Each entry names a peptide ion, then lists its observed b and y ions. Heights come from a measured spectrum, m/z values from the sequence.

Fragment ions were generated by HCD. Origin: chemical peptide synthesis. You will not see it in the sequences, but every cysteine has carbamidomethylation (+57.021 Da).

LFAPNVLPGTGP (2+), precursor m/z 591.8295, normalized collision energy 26
116.071 <0.509> <y_1>
173.092 <0.491> <y_2>
261.160 <0.209> <b_2>
274.140 <0.097> <y_3>
332.197 <0.104> <b_3>
428.214 <1.000> <y_5>
541.298 <0.787> <y_6>
642.361 <0.472> <b_6>
755.445 <0.496> <b_7>
851.462 <0.080> <y_9>
1010.567 <0.131> <b_10>
1067.588 <0.139> <b_11>

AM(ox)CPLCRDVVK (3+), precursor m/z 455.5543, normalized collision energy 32
147.113 <0.629> <y_1>
173.128 <0.012> <y_3^2>
219.080 <0.285> <b_2>
246.181 <0.202> <y_2>
308.692 <0.012> <y_5^2>
345.250 <0.131> <y_3>
379.110 <0.074> <b_3>
388.708 <0.043> <y_6^2>
445.250 <0.113> <y_7^2>
460.277 <0.021> <y_4>
493.776 <0.967> <y_8^2>
573.792 <1.000> <y_9^2>
616.378 <0.016> <y_5>
647.309 <0.147> <y_10^2>
776.408 <0.140> <y_6>
889.492 <0.117> <y_7>
986.545 <0.165> <y_8>
1020.406 <0.021> <b_8>
1119.474 <0.018> <b_9>
1146.576 <0.008> <y_9>

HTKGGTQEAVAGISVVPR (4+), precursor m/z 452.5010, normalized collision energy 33
175.119 <0.248> <y_1>
186.124 <0.025> <y_3^2>
239.114 <0.058> <b_2>
272.172 <0.375> <y_2>
279.174 <0.027> <y_5^2>
355.683 <0.027> <b_7^2>
364.227 <0.032> <y_7^2>
371.240 <0.556> <y_3>
420.204 <0.075> <b_8^2>
446.565 <0.021> <b_14^3>
455.723 <0.343> <b_9^2>
470.309 <0.331> <y_4>
505.257 <0.215> <b_10^2>
540.775 <0.094> <b_11^2>
557.341 <1.000> <y_5>
569.286 <0.139> <b_12^2>
710.358 <0.024> <b_7>
727.446 <0.048> <y_7>
839.401 <0.032> <b_8>
910.438 <0.064> <b_9>
1009.506 <0.024> <b_10>
1137.565 <0.034> <b_12>

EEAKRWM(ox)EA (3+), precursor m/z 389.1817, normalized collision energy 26
219.098 <0.074> <y_2>
259.092 <0.077> <b_2>
418.708 <0.261> <y_6^2>
454.226 <1.000> <y_7^2>
474.224 <0.300> <b_7^2>
518.748 <0.382> <y_8^2>
538.745 <0.216> <b_8^2>
708.313 <0.082> <y_5>

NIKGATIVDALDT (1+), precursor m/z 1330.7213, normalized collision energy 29
228.134 <0.099> <b_2>
484.288 <0.090> <b_5>
585.336 <0.080> <b_6>
698.420 <0.179> <b_7>
797.488 <0.198> <b_8>
912.515 <1.000> <b_9>
983.552 <0.147> <b_10>
1096.636 <0.184> <b_11>
1103.594 <0.112> <y_11>
1211.663 <0.375> <b_12>

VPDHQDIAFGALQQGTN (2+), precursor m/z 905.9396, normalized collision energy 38
133.061 <0.570> <y_1>
197.128 <0.054> <b_2>
234.108 <0.256> <y_2>
291.130 <0.086> <y_3>
312.155 <0.053> <b_3>
419.188 <0.214> <y_4>
438.714 <0.040> <b_8^2>
449.214 <0.315> <b_4>
540.759 <0.118> <b_10^2>
547.247 <0.066> <y_5>
576.278 <0.065> <b_11^2>
577.273 <0.314> <b_5>
660.331 <0.075> <y_6>
692.300 <1.000> <b_6>
805.384 <0.525> <b_7>
876.421 <0.643> <b_8>
1023.489 <0.228> <b_9>
1080.511 <0.369> <b_10>
1151.548 <0.714> <b_11>
1264.632 <0.192> <b_12>
1392.691 <0.057> <b_13>

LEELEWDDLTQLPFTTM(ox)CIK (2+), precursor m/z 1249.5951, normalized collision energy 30
147.113 <0.018> <y_1>
243.134 <0.260> <b_2>
260.197 <0.010> <y_2>
372.177 <0.399> <b_3>
420.228 <0.078> <y_3>
485.261 <0.118> <b_4>
567.263 <0.098> <y_4>
614.303 <0.125> <b_5>
668.311 <0.125> <y_5>
769.358 <0.141> <y_6>
800.383 <0.069> <b_6>
915.409 <0.047> <b_7>
916.427 <0.054> <y_7>
1013.479 <1.000> <y_8>
1030.436 <0.090> <b_8>
1126.563 <0.243> <y_9>
1143.520 <0.051> <b_9>
1244.568 <0.030> <b_10>
1254.622 <0.101> <y_10>
1355.670 <0.198> <y_11>
1372.627 <0.034> <b_11>
1468.754 <0.061> <y_12>
1485.711 <0.032> <b_12>
1583.781 <0.046> <y_13>
1698.808 <0.061> <y_14>
1884.887 <0.030> <y_15>

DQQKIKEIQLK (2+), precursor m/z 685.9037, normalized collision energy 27
147.113 <0.270> <y_1>
244.093 <0.591> <b_2>
260.197 <0.500> <y_2>
372.151 <0.322> <b_3>
388.255 <0.237> <y_3>
500.246 <0.173> <b_4>
500.332 <0.056> <y_8^2>
501.340 <0.312> <y_4>
564.361 <0.472> <y_9^2>
612.851 <0.388> <b_10^2>
613.330 <0.670> <b_5>
628.390 <1.000> <y_10^2>
630.382 <0.279> <y_5>
741.425 <0.121> <b_6>
758.477 <0.729> <y_6>
870.468 <0.179> <b_7>
871.561 <0.682> <y_7>
983.552 <0.222> <b_8>
999.656 <0.464> <y_8>
1111.611 <0.256> <b_9>
1127.715 <0.154> <y_9>
1224.695 <0.166> <b_10>

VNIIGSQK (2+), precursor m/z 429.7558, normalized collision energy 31
147.113 <0.145> <y_1>
214.119 <1.000> <b_2>
266.658 <0.015> <y_5^2>
275.171 <0.097> <y_2>
327.203 <0.191> <b_3>
362.203 <0.129> <y_3>
419.225 <0.899> <y_4>
532.309 <0.815> <y_5>
584.340 <0.113> <b_6>
645.393 <0.643> <y_6>
759.436 <0.429> <y_7>

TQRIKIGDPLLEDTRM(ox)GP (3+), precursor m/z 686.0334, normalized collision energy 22
116.071 <0.230> <y_1>
173.092 <0.071> <y_2>
230.114 <0.046> <b_2>
320.127 <0.426> <y_3>
370.742 <0.045> <b_6^2>
456.767 <1.000> <b_8^2>
505.293 <0.036> <b_9^2>
561.835 <0.393> <b_10^2>
572.787 <0.713> <y_10^2>
577.276 <0.286> <y_5>
618.377 <0.470> <b_11^2>
627.394 <0.036> <b_5>
658.811 <0.041> <y_12^2>
682.898 <0.174> <b_12^2>
692.303 <0.166> <y_6>
715.353 <0.036> <y_13^2>
740.412 <0.441> <b_13^2>
821.346 <0.274> <y_7>
912.526 <0.317> <b_8>
934.430 <0.212> <y_8>
942.504 <0.044> <b_16^2>
971.015 <0.182> <b_17^2>
1144.567 <0.296> <y_10>

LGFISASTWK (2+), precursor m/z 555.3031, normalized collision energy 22
147.113 <0.039> <y_1>
171.113 <0.160> <b_2>
318.181 <0.322> <b_3>
333.192 <0.031> <y_2>
396.716 <0.042> <y_7^2>
431.265 <0.158> <b_4>
434.240 <0.031> <y_3>
470.250 <0.258> <y_8^2>
518.297 <0.054> <b_5>
521.272 <0.071> <y_4>
592.309 <0.131> <y_5>
676.366 <0.039> <b_7>
679.341 <1.000> <y_6>
792.425 <0.366> <y_7>
939.493 <0.169> <y_8>
996.515 <0.250> <y_9>